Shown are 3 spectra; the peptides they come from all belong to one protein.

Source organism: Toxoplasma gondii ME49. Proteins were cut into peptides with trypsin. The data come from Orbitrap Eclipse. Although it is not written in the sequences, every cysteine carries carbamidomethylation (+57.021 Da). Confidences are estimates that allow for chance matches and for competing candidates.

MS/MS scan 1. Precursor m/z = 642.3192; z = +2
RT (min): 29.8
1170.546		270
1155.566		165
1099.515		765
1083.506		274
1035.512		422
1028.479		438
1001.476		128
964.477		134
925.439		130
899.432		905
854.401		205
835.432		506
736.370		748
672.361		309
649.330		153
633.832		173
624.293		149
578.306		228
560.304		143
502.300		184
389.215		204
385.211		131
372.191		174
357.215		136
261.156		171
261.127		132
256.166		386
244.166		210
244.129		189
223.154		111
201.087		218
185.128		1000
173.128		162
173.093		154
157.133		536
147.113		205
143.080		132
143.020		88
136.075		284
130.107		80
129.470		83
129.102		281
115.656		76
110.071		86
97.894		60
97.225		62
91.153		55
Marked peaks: {"147.113": "y1", "261.156": "y2", "389.215": "y3", "502.300": "y4", "649.330": "y5", "736.370": "y6", "899.432": "y7", "1028.479": "y8", "1099.515": "y9", "1170.546": "y10", "185.128": "b2", "256.166": "b3", "385.211": "b4", "129.102": "y1-H2O", "244.129": "y2-NH3", "372.191": "y3-NH3", "835.432": "y7-CH4SO", "964.477": "y8-CH4SO", "1035.512": "y9-CH4SO", "157.133": "a2", "357.215": "a4", "173.093": "int(AE-CO)", "201.087": "int(AE)", "261.127": "int(M(ox)I)", "136.075": "immonium Y", "130.107": "y1-H2O isotope"}
Suggested sequence: LAAEYSM(ox)IQNK, almost certain

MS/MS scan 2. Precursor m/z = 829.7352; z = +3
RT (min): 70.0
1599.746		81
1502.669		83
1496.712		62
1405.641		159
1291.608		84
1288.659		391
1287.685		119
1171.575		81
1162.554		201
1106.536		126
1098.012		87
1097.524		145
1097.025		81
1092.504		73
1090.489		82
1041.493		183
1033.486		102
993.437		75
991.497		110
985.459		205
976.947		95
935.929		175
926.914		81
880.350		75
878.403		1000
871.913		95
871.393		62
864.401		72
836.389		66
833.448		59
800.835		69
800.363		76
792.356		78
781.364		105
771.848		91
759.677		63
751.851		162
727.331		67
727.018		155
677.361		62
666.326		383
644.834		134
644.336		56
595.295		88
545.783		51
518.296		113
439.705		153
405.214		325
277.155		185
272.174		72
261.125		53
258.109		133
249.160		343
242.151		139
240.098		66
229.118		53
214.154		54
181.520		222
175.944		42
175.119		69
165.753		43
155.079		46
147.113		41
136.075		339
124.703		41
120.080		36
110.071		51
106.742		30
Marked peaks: {"175.119": "y1", "595.295": "y4", "666.326": "y5", "878.403": "y7", "439.705": "y7++", "991.497": "y8", "1162.554": "y10", "1291.608": "y11", "1405.641": "y12", "771.848": "y13++", "1599.746": "y14", "800.363": "y14++", "871.393": "y16++", "935.929": "y17++", "985.459": "y18++", "277.155": "b2", "405.214": "b3", "518.296": "b4", "1496.712": "b14", "1092.504": "b20++", "926.914": "y17-H2O++", "976.947": "y18-NH3++", "1033.486": "y19-NH3++", "1097.025": "y20-H2O++", "1097.524": "y20-NH3++", "249.160": "a2", "214.154": "int(LQ-CO)", "229.118": "int(VE)", "240.098": "int(QE-H2O)", "242.151": "int(LQ)", "258.109": "int(QE)", "110.071": "immonium H", "136.075": "immonium Y"}
Suggested sequence: YLQLVEAAGHNEGNLPDAYQER, almost certain

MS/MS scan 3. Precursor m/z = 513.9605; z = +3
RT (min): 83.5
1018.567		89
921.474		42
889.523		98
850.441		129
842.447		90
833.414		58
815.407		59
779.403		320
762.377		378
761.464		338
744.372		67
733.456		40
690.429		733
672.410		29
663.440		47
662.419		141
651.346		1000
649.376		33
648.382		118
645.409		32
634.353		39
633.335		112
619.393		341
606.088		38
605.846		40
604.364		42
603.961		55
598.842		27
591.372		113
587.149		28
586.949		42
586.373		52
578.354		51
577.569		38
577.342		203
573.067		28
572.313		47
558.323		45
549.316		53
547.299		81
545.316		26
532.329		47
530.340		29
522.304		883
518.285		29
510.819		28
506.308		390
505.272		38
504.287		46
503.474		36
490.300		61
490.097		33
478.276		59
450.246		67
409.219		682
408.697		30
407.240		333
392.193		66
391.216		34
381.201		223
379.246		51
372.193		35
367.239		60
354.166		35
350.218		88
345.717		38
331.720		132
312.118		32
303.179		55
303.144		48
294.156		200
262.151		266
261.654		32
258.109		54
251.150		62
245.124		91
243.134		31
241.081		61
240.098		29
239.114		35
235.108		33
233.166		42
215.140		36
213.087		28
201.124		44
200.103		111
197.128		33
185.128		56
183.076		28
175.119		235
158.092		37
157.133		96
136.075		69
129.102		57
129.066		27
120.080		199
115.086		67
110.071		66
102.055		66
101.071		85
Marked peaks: {"175.119": "y1", "262.151": "y2", "409.219": "y3", "522.304": "y4", "261.654": "y4++", "651.346": "y5", "779.403": "y6", "850.441": "y7", "921.474": "y8", "294.156": "b3", "407.240": "b4", "506.308": "b5", "619.393": "b6", "690.429": "b7", "345.717": "b7++", "761.464": "b8", "889.523": "b9", "1018.567": "b10", "158.092": "y1-NH3", "245.124": "y2-NH3", "392.193": "y3-NH3", "505.272": "y4-NH3", "633.335": "y5-H2O", "762.377": "y6-NH3", "381.201": "y6-H2O++", "833.414": "y7-NH3", "129.102": "a2", "379.246": "a4", "157.133": "int(LA-CO)", "185.128": "int(LA)", "200.103": "int(AQ)", "215.140": "int(EL-CO)", "235.108": "int(FS)", "240.098": "int(QE-H2O)", "243.134": "int(EL)", "251.150": "int(HL)", "258.109": "int(QE)", "350.218": "int(VHL)", "101.071": "immonium Q", "102.055": "immonium E", "110.071": "immonium H", "120.080": "immonium F"}
Suggested sequence: GVHLVLAAQELFSR, almost certain

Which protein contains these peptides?
Uncharacterized protein (TGME49_289540, S8EZZ7).

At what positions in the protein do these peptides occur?
YLQLVEAAGHNEGNLPDAYQER (131-152), GVHLVLAAQELFSR (153-166), LAAEYSMIQNK (514-524).

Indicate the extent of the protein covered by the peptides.
Coverage = 47/937 residues = 5%.